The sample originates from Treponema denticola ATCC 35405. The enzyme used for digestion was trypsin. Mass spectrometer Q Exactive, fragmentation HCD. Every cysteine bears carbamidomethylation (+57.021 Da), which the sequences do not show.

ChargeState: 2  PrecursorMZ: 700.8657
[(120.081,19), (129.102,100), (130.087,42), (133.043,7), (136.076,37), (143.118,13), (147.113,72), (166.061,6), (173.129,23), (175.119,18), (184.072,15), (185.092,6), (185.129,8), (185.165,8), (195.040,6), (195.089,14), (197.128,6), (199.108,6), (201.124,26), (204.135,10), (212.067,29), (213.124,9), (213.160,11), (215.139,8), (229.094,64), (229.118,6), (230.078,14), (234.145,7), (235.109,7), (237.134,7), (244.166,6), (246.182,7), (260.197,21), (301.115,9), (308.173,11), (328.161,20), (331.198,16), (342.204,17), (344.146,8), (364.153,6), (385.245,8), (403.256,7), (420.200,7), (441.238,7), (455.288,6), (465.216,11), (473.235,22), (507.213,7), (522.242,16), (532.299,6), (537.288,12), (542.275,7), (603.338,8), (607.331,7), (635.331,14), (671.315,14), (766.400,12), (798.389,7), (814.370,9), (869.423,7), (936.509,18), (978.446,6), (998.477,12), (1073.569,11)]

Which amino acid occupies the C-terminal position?
Lysine (K).

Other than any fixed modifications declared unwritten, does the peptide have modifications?
Yes, record methylation on E10.

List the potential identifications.
* NNVHGIYAEE(me)LK, 90%

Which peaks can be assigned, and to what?
129.10 y1-H2O; 147.11 y1; 229.09 b2; 130.09 y1-NH3; 136.08 Imm-Y; 212.07 b2-NH3; 260.20 y2; 328.16 b3; 936.51 y8; 522.24 b5; 195.09 int(HG); 635.33 b6; 537.29 y9++; 998.48 b9; 766.40 y6; 308.17 int(HGI); 1073.57 y9; 465.22 b4; 603.34 y5; 344.15 int(AEE(me)); 385.25 y3-H2O; 403.26 y3; 869.42 b8; 237.13 int(VH); 798.39 b7; 507.21 int(YAEE(me)); 235.11 int(YA); 607.33 a6; 532.30 y4; 364.15 int(YAE)

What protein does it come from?
Glycine reductase complex protein GrdD (grdD, Q73R52), residues 280 to 291.

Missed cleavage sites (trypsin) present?
None were missed.

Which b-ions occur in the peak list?
b2, b3, b4, b5, b6, b7, b8 and b9.

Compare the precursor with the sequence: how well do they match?
The mass error is +5.2 ppm, as the calculated m/z is 700.8621.